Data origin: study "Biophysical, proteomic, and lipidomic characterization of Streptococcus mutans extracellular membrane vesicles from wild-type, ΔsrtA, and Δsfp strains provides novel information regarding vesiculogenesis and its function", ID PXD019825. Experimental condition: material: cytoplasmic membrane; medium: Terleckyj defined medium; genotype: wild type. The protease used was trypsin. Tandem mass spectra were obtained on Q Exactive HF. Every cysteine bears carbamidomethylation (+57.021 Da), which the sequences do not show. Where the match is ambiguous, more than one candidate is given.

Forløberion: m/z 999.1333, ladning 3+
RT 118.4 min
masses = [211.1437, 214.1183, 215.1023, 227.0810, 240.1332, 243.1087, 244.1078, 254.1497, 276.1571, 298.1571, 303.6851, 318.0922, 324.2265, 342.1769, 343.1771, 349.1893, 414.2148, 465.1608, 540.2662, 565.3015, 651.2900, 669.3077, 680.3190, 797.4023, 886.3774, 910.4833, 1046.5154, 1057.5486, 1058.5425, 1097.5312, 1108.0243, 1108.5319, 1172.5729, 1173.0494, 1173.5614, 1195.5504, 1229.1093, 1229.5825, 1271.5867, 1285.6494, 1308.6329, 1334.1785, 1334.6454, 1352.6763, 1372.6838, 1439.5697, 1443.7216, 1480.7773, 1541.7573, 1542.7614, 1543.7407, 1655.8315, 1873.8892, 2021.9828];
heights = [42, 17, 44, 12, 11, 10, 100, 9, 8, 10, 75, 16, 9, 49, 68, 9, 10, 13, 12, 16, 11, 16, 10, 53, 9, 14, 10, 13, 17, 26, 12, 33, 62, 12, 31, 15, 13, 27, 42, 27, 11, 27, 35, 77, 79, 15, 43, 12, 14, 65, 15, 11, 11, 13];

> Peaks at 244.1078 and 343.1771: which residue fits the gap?
A gap of 99.0693 fits valine (V), residue mass 99.0684.

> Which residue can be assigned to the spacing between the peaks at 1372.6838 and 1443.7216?
For a gap of 71.0378, the match is alanine (A), with residue mass 71.0371.

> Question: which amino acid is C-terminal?
That is lysine (K).

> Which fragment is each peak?
276.1571,y2+
540.2662,y4+
669.3077,y5+
797.4023,y6+
910.4833,y7+
1057.5486,y8+
1172.5729,y9+
1285.6494,y10+
1372.6838,y11+
1443.7216,y12+
1873.8892,y16+
1046.5154,y18++
244.1078,b2+
343.1771,b3+
414.2148,b4+
1439.5697,b14+
651.2900,y5-H2O+
886.3774,b9-H2O+
318.0922,internal SDD
465.1608,internal FSDD
1058.5425,y8+ 13C

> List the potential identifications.
WGVACGTATAFSDDLASIDFIKETYEK
Assignment confidence: probable